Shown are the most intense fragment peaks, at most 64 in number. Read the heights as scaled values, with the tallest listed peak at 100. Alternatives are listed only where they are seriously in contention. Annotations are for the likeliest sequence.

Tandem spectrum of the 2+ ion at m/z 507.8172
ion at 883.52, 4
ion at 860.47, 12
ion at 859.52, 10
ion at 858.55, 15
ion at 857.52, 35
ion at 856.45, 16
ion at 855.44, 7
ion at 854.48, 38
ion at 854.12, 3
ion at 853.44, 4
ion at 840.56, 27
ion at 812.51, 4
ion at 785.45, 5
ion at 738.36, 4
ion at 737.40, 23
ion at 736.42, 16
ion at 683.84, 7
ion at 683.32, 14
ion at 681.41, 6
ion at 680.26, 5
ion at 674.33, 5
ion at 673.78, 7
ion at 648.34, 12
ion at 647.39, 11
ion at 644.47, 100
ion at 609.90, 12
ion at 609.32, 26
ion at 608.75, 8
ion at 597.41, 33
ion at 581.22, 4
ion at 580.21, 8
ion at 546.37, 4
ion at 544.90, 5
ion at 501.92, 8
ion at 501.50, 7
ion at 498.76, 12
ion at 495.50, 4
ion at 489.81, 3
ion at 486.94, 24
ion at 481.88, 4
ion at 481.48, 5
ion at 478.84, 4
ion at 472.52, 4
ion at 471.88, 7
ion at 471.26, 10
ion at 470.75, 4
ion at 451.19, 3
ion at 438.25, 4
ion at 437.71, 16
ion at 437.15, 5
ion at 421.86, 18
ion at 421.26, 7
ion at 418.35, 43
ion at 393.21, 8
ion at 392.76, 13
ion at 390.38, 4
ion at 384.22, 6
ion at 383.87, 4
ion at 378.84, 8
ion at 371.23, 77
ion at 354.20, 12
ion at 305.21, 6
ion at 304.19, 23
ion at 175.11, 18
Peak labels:
y2+ +GV	175.11
y6+	597.41
b1+ +(+304.21)-I	418.35
b5+	840.56
b2-H2O+	471.26
a1+	390.38
prec-H2O++	498.76
Peptide call: (+304.21)-IALHTGV
Conf.: medium
Competing matches: n/a
Precursor neutral mass: 1013.620 Da

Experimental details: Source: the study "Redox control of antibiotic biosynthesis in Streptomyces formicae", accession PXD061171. The sample derives from Streptomyces formicae. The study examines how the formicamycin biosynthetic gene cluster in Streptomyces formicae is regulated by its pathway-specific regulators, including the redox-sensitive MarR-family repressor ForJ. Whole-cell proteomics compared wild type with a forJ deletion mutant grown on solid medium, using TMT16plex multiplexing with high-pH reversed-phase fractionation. Sample conditions: material: whole-cell biomass; medium: SFM agar; time: 5 days growth. Digestion: trypsin. Acquisition: CID on Orbitrap Eclipse. Fragment m/z values are accurate only to about 0.5.